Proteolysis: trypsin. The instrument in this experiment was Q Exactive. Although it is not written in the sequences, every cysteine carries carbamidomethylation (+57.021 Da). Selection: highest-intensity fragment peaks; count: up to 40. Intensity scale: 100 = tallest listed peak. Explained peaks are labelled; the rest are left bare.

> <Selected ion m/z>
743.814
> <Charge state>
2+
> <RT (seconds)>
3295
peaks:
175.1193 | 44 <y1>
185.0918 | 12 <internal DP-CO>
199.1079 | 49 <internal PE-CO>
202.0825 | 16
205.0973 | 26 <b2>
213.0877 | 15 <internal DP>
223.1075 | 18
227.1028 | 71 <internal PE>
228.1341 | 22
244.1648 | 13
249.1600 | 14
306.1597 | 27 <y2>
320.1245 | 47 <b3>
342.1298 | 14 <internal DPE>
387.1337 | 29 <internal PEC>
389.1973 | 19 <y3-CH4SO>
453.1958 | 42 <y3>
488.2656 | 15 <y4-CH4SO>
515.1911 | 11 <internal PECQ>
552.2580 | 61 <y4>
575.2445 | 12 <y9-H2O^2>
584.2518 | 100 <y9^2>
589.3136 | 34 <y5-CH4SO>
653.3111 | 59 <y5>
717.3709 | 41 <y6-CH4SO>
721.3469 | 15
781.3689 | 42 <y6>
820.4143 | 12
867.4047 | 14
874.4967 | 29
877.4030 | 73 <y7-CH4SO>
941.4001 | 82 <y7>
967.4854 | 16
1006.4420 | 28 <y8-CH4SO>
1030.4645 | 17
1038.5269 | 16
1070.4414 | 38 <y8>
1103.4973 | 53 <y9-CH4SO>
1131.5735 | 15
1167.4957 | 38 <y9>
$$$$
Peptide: FGDPECQTVM(ox)MR (confidence 75%); or FGDPECQTVMM(ox)R (confidence 25%)
Localization is not certain.
Observed mass: 1485.613 Da